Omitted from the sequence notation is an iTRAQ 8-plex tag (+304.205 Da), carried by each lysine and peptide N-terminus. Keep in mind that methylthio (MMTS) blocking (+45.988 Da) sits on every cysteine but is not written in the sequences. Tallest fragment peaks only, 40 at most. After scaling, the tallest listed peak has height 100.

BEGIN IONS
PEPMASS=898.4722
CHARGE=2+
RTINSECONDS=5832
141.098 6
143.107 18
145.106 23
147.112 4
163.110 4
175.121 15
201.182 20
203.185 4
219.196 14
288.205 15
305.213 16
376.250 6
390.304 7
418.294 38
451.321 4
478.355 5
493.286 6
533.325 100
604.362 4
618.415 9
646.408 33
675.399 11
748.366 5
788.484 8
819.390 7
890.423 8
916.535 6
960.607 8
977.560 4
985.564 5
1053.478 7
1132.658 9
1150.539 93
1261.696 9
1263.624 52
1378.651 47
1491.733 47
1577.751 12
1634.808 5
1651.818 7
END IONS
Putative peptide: IDIPYAASEDELR, high
PTMs: only the fixed ones
Precursor error: -0.4 ppm
Share of listed intensity explained: 64%
Bonds covered: 8 of 12
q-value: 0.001
Neutral mass: 1794.930 Da
Residues whose order the peaks leave open: A7-E11
Marked peaks:
175.121: y1
288.205: y2
305.213: cleaved tag
390.304: a1
418.294: b1
533.325: b2
618.415: a3
646.408: b3
819.390: y7
890.423: y8
977.560: b6
1053.478: y9
1150.539: y10
1263.624: y11
1378.651: y12

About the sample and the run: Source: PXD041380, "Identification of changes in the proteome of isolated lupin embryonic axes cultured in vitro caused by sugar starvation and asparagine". The study's record names Lupinus albus and Lupinus mutabilis. Conditions of this sample: material: embryonic axes; time: 96 h in vitro culture; medium: Heller medium. Digestion protease: trypsin. Data were collected on Q Exactive.